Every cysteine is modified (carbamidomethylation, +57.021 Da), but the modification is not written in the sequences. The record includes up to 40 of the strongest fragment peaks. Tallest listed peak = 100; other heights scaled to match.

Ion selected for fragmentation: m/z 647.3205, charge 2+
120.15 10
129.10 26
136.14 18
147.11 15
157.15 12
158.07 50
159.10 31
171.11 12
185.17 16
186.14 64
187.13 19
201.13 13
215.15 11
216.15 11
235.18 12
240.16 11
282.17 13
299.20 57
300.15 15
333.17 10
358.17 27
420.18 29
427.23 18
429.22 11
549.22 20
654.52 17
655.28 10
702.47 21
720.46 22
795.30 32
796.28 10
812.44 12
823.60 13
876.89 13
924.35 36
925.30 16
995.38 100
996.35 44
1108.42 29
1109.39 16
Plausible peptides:
1) NAIAEFVESGEK (prob. 0.99)
Mods: none
Calculated mass: 1292.6248 Da
Intensity explained: 63%
Bonds covered: 8 of 11
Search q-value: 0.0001
Peak annotations:
- imm(F), 120.15
- y1-H2O, 129.10
- y1, 147.11
- a2, 158.07
- b2, 186.14
- b3-NH3, 282.17
- b3, 299.20
- y3, 333.17
- y4, 420.18
- y5, 549.22
- y7, 795.30
- y7+i, 796.28
- y8, 924.35
- y8+i, 925.30
- y9, 995.38
- y9+i, 996.35
- y10, 1108.42
- y10+i, 1109.39

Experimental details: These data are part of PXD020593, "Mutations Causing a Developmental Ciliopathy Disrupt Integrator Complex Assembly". The study covers Drosophila melanogaster and Homo sapiens. The sample: strain: S2. Proteolysis was carried out with trypsin. Instrument used: Orbitrap Fusion. Fragments were measured at unit resolution, so match them within 0.5 m/z.